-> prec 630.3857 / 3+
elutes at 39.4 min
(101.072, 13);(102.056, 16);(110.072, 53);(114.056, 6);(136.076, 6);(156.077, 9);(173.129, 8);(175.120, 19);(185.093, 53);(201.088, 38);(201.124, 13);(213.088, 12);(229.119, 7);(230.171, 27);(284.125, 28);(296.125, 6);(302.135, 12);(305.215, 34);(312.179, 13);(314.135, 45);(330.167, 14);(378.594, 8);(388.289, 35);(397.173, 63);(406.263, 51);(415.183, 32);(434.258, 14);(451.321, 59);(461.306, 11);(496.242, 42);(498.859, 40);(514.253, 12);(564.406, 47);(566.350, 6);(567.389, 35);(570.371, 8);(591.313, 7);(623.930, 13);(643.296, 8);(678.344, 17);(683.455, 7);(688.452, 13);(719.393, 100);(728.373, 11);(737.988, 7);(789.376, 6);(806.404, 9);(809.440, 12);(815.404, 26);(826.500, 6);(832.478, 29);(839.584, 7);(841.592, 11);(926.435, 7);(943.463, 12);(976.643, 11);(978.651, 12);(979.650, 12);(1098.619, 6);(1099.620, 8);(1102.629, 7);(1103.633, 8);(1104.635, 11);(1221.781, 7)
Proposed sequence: [Acetyl]-AAETVELHK[TMTpro]LK[TMTpro] (confidence 99%)
Elemental formula: C73[13C]14H147N17[15N]4O24; Theoretical neutral mass: 1888.1279 Da; Share of listed intensity explained: 56%; Backbone bonds with an ion: 10 of 10; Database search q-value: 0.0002; Protein: SAP domain-containing ribonucleoprotein (Sarnp, Q9D1J3); Location: 2-12; Observed mass: 1888.135 Da; Order not fixed by the main ion series: none
Ions assigned: y1 (451.321), y2 (564.406), y3²⁺ (498.859), y4²⁺ (567.389), y5²⁺ (623.930), y6²⁺ (688.452), y7²⁺ (737.988), b1 (114.056), b2 (185.093), b3 (314.135), b4 (415.183), b5 (514.253), b6 (643.296), b3-H2O (296.125), b4-H2O (397.173), b5-H2O (496.242), internal TV-CO (173.129), internal AE (201.088), internal TV (201.124), internal VE (229.119), internal AET-H2O (284.125), internal AET (302.135), internal ETV (330.167), internal HK[TMTpro] (570.371), internal LHK[TMTpro] (683.455), imm. E (102.056), imm. H (110.072), intact tag (305.215)

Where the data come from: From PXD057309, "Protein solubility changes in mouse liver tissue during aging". The sample originates from Mus musculus. The enzyme used for digestion was trypsin. Tandem mass spectra were obtained on Orbitrap Exploris 480 by means of HCD fragmentation.